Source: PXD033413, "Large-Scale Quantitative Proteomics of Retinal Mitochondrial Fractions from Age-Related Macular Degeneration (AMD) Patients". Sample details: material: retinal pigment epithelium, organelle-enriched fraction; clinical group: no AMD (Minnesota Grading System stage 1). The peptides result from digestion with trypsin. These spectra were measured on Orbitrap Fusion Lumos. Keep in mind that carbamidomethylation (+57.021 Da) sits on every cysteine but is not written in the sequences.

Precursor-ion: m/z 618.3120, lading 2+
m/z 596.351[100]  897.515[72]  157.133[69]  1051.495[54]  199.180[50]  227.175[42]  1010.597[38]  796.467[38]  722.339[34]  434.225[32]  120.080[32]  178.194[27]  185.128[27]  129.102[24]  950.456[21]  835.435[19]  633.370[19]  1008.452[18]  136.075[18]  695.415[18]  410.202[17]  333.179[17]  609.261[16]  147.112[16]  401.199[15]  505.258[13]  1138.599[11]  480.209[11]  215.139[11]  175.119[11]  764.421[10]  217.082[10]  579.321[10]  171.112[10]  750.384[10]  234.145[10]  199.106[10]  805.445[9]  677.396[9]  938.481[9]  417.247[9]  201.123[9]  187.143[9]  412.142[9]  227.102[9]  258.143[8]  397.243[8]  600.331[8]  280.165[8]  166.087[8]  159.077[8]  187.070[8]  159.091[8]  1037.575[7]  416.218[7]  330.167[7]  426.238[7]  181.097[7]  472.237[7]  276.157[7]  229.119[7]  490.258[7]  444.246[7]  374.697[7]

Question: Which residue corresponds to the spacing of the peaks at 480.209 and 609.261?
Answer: Between the peaks lies a gap of 129.052, matching glutamate (E), for which the residue mass is 129.043.

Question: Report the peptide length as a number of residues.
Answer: The peptide is 11 residues long.

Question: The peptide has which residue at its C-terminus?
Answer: Lysine (K)

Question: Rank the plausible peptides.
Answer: {"AITDIIEMDSK": "confident, 99%"}

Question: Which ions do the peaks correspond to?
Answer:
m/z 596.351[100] [unknown]  897.515[72] [unknown]  157.133[69] [a2]  1051.495[54] [y9]  199.180[50] [unknown]  227.175[42] [unknown]  1010.597[38] [unknown]  796.467[38] [unknown]  722.339[34] [y6]  434.225[32] [unknown]  120.080[32] [unknown]  178.194[27] [unknown]  185.128[27] [b2]  129.102[24] [y1-H2O]  950.456[21] [y8]  835.435[19] [y7]  633.370[19] [unknown]  1008.452[18] [unknown]  136.075[18] [unknown]  695.415[18] [unknown]  410.202[17] [unknown]  333.179[17] [unknown]  609.261[16] [y5]  147.112[16] [y1]  401.199[15] [b4]  505.258[13] [unknown]  1138.599[11] [unknown]  480.209[11] [y4]  215.139[11] [unknown]  175.119[11] [unknown]  764.421[10] [unknown]  217.082[10] [unknown]  579.321[10] [unknown]  171.112[10] [unknown]  750.384[10] [unknown]  234.145[10] [y2]  199.106[10] [unknown]  805.445[9] [unknown]  677.396[9] [unknown]  938.481[9] [unknown]  417.247[9] [unknown]  201.123[9] [unknown]  187.143[9] [unknown]  412.142[9] [unknown]  227.102[9] [unknown]  258.143[8] [unknown]  397.243[8] [unknown]  600.331[8] [unknown]  280.165[8] [unknown]  166.087[8] [unknown]  159.077[8] [unknown]  187.070[8] [unknown]  159.091[8] [unknown]  1037.575[7] [unknown]  416.218[7] [unknown]  330.167[7] [ITD internal]  426.238[7] [unknown]  181.097[7] [unknown]  472.237[7] [unknown]  276.157[7] [unknown]  229.119[7] [unknown]  490.258[7] [unknown]  444.246[7] [unknown]  374.697[7] [unknown]

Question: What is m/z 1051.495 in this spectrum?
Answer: m/z 1051.495 is assigned as y9, that is, the last 9 residues (TDIIEMDSK), charge 1+.